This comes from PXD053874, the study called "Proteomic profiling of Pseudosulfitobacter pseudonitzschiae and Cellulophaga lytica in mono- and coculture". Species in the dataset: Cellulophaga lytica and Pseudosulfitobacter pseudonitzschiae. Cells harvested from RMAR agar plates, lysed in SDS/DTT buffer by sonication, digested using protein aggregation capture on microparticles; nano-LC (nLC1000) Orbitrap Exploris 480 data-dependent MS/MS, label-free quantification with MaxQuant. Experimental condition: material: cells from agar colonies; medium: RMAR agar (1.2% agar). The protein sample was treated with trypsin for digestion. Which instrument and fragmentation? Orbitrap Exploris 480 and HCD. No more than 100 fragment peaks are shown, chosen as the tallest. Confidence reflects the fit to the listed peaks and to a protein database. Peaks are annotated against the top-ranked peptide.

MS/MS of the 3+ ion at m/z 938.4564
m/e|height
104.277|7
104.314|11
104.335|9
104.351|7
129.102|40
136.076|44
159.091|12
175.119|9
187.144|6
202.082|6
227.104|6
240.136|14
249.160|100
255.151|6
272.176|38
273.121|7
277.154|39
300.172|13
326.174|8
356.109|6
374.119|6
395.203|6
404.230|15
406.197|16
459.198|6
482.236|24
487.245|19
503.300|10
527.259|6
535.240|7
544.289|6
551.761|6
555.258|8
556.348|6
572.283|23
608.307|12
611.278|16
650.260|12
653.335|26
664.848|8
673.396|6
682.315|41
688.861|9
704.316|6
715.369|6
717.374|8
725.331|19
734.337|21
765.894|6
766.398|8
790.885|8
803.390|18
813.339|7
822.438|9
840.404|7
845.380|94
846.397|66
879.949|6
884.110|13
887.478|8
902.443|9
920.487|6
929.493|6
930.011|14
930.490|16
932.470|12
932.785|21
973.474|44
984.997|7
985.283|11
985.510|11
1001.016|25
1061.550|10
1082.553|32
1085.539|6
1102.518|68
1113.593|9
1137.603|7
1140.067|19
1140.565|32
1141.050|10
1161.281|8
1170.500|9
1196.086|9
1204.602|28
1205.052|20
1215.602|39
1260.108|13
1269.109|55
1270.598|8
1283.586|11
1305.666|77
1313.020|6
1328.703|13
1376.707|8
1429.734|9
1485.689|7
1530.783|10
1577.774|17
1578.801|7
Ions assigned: 175.119 = y1; 395.203 = y3; 482.236 = y4; 611.278 = y5; 682.315 = y6; 845.380 = y7; 973.474 = y8; 487.245 = y8 2+; 1102.518 = y9; 551.761 = y9 2+; 1215.602 = y10; 608.307 = y10 2+; 1328.703 = y11; 664.848 = y11 2+; 1429.734 = y12; 715.369 = y12 2+; 1530.783 = y13; 765.894 = y13 2+; 822.438 = y14 2+; 879.949 = y15 2+; 1001.016 = y17 2+; 1082.553 = y18 2+; 1140.067 = y19 2+; 803.390 = y20 3+; 1269.109 = y21 2+; 277.154 = b2; 406.197 = b3; 535.240 = b4; 650.260 = b5; 813.339 = b6; 1170.500 = b9; 1283.586 = b10; 1485.689 = b12; 984.997 = b16 2+; 1196.086 = y20-NH3 2+; 1260.108 = y21-H2O 2+; 734.337 = b12-H2O 2+; 790.885 = b13-H2O 2+; 249.160 = a2; 932.785 = p-NH3 3+; 356.109 = internal EED-H2O; 374.119 = internal EED; 136.076 = imm Y; 766.398 = y13 2+ isotope; 1140.565 = y19 2+ isotope
Peptide call: YIEEDYKNDLTTLIEKYAESGYR (confidence 0.99)
Monoisotopic mass: 2812.3443 Da; Cleavages seen: 19 of 22; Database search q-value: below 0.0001; Source protein: Outer membrane protein assembly complex, YaeT protein (Celly_1946, F0RD67); Organism: Cellulophaga lytica